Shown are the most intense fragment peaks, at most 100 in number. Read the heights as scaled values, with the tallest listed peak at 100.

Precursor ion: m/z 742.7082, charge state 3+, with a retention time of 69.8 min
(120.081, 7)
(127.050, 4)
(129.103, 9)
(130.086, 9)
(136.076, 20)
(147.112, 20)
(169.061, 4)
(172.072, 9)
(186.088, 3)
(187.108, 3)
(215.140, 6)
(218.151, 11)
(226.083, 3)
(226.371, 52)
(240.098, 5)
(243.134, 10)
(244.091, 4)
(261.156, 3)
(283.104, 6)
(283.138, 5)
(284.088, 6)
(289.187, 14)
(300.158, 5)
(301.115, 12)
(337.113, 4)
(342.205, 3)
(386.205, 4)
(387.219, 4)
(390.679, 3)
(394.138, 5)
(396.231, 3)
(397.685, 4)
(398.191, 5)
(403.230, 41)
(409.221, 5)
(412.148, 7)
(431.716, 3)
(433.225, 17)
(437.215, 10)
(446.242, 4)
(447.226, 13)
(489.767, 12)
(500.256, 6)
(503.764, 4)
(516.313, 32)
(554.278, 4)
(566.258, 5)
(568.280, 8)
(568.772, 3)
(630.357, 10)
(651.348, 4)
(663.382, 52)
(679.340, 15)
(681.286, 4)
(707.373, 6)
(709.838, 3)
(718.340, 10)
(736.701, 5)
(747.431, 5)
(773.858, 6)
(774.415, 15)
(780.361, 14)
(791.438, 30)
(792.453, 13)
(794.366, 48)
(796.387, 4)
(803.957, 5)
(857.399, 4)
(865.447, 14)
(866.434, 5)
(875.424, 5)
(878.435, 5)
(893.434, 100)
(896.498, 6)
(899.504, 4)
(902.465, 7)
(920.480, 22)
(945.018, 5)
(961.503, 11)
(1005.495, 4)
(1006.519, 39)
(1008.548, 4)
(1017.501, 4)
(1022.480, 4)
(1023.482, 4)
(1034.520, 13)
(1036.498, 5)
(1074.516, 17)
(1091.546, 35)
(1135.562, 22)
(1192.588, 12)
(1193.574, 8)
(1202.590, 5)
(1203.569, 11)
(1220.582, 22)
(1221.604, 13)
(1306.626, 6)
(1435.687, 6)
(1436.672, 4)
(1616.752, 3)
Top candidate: LGEHN(+0.98)IEVLEGNEQFINAAK
P(correct): 95%
Modified residues: deamidation on N5
Chemical formula: C97H152N26O34
Theoretical neutral mass: 2225.0964 Da
Explained intensity: 68%
Cleavages seen: 15 of 19
Fragment annotation:
- 893.434: b8
- 663.382: y6
- 794.366: b7
- 403.230: y4
- 1006.519: b9
- 1091.546: y10
- 516.313: y5
- 791.438: y7
- 1135.562: b10
- 920.480: y8
- 1220.582: y11
- 147.112: y1
- 1074.516: y10-17
- 774.415: y7-17
- 865.447: a8
- 289.187: y3
- 1034.520: y9
- 447.226: b8(2+)
- 1192.588: b11
- 301.115: internal EGN
- 218.151: y2
- 1203.569: y11-17
- 437.215: b4
- 243.134: internal IE
- 718.340: b13(2+)
- 129.103: y1-18
- 172.072: internal GN
- 130.086: y1-17
- 568.280: b10(2+)
- 120.081: F immonium
- 902.465: y8-18
- 1435.687: b13
- 283.104: internal EGN-18
- 773.858: b14-17(2+)
- 215.140: internal IE-28
- 1306.626: b12
- 1202.590: y11-18
- 409.221: a4
- 875.424: b8-18
- 300.158: b3
- 736.701: parent-18(3+)
- 397.685: b7(2+)
- 1017.501: y9-17
- 386.205: y4-17
- 446.242: internal FINA
- 503.764: b9(2+)
- 244.091: internal NE
- 226.083: internal NE-18
- 186.088: internal NA
- 342.205: internal IEV

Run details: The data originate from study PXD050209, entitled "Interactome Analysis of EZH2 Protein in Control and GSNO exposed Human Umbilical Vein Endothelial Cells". In terms of species, the sample is from Homo sapiens. Sample conditions: strain: HUVEC; material: endothelial cell lysate; extract: EZH2 immunoprecipitate. The peptides result from digestion with trypsin. Fragmentation was carried out by HCD, with Orbitrap Exploris 240 as the instrument.